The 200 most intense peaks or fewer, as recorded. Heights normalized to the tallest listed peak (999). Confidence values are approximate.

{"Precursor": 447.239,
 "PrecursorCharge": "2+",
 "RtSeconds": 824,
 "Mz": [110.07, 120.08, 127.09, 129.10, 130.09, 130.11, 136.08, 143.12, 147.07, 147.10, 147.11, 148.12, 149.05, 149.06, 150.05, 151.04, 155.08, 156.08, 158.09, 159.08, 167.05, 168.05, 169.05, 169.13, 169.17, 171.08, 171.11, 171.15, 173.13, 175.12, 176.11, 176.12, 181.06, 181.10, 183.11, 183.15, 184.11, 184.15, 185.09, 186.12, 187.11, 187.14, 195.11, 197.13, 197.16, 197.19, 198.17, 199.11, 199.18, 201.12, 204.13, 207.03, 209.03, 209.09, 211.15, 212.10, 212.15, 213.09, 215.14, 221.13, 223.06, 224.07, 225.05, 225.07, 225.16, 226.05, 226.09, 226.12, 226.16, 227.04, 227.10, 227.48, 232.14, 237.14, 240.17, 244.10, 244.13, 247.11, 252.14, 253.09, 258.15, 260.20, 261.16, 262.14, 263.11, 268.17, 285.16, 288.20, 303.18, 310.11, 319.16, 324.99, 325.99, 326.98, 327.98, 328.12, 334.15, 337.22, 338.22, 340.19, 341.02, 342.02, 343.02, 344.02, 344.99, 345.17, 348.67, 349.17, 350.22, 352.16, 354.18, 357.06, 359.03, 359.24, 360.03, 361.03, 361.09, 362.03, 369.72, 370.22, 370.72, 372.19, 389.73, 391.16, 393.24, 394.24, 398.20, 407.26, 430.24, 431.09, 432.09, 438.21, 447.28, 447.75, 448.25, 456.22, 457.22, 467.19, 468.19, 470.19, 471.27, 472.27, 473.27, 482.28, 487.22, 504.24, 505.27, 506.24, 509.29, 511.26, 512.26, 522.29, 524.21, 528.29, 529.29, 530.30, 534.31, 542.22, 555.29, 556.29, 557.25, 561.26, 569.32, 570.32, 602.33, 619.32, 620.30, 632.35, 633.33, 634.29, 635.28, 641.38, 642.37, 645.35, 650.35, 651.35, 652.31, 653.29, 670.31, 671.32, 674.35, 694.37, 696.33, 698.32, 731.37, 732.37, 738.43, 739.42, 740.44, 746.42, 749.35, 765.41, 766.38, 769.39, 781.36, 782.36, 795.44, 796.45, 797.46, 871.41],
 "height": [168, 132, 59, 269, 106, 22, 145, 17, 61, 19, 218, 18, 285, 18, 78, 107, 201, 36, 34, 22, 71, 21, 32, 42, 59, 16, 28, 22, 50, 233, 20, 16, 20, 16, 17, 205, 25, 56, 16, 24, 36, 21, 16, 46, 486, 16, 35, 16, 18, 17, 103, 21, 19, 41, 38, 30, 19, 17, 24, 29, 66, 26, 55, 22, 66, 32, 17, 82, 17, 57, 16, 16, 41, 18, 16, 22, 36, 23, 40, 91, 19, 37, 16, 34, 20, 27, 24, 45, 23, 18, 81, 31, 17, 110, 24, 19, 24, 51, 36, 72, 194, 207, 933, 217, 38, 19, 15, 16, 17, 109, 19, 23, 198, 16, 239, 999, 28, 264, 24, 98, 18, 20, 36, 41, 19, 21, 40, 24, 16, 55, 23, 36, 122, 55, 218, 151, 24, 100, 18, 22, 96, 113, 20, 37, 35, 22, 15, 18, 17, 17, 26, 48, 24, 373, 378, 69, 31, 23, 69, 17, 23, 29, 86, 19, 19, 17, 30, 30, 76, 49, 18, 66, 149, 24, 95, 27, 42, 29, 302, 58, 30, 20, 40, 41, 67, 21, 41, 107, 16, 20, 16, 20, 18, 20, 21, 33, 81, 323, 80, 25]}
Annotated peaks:
147.11	y1 +K
260.20	y2 +L
407.26	y3 +F
522.29	y4 +D
650.35	y5 +Q
389.73	y6++ +K
244.13	b2 +DK
372.19	b3 +Q
487.22	b4 +D
634.29	b5 +F
129.10	y1-H2O
130.09	y1-NH3
505.27	y4-NH3
632.35	y5-H2O
633.33	y5-NH3
226.12	b2-H2O
227.10	b2-NH3
354.18	b3-H2O
470.19	b4-NH3
120.08	Imm-F
130.11	y1-H2O M+1
148.12	y1 M+1
651.35	y5 M+1
Possible identities:
  DKQDFLK [90%]
PTMs: none
Molecular formula: C40H64N10O13
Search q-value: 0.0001
Protein's organism: Bos taurus
Measured neutral mass: 892.463 Da
Order not fixed by the main ion series: none

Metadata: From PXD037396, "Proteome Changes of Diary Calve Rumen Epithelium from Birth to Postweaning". The material is from Bos taurus. The sample: strain: Holstein; material: rumen epithelium. Enzyme: trypsin. The peptide ions were fragmented by HCD; the mass spectrometer was Q Exactive HF.